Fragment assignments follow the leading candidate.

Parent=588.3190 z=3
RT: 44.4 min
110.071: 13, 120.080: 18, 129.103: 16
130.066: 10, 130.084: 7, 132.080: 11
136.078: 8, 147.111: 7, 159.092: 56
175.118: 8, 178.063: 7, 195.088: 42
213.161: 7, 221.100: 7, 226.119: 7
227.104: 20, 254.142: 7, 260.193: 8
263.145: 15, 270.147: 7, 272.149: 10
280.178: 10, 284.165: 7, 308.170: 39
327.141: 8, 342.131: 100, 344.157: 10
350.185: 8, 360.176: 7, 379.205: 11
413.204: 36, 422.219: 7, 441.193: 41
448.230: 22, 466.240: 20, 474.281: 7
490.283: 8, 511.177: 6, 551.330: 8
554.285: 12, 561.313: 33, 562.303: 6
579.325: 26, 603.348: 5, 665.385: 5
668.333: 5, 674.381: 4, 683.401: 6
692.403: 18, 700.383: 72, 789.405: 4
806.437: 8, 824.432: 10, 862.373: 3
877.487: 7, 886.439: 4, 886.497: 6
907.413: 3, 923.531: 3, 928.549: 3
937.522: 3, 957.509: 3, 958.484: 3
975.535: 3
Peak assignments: 110.071 -> imm(H) | 129.103 -> y1-H2O | 130.084 -> y1-NH3 | 147.111 -> y1 | 159.092 -> imm(W) | 195.088 -> b2 | 227.104 -> int. PE | 260.193 -> y2 | 280.178 -> a3 | 308.170 -> b3 | 342.131 -> int. PED | 379.205 -> b4 | 441.193 -> int. PEDV | 448.230 -> b5-H2O | 466.240 -> b5 | 474.281 -> y4 | 551.330 -> a6 | 561.313 -> b6-H2O | 579.325 -> b6 | 674.381 -> b7-H2O | 692.403 -> b7 | 700.383 -> y6 | 806.437 -> b8 | 877.487 -> b9 | 957.509 -> y8
Ranked matches:
1. GHIASILNAWPEDVIK	99%
Modified residues: none; Monoisotopic mass: 1761.9414 Da; Error: -3.5 ppm; Protein: Malic enzyme (ME1, G1T013); Protein positions: 131-146; Taxon: Oryctolagus cuniculus

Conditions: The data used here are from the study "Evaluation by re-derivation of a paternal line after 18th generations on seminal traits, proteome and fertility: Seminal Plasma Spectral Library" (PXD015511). The sample under study is from Oryctolagus cuniculus. Experimental condition: strain: paternal line R; material: seminal plasma; extract: 1D SDS-PAGE gel slices, in-gel trypsin digest. Proteins were cut into peptides with trypsin. Acquisition was done on TripleTOF 5600.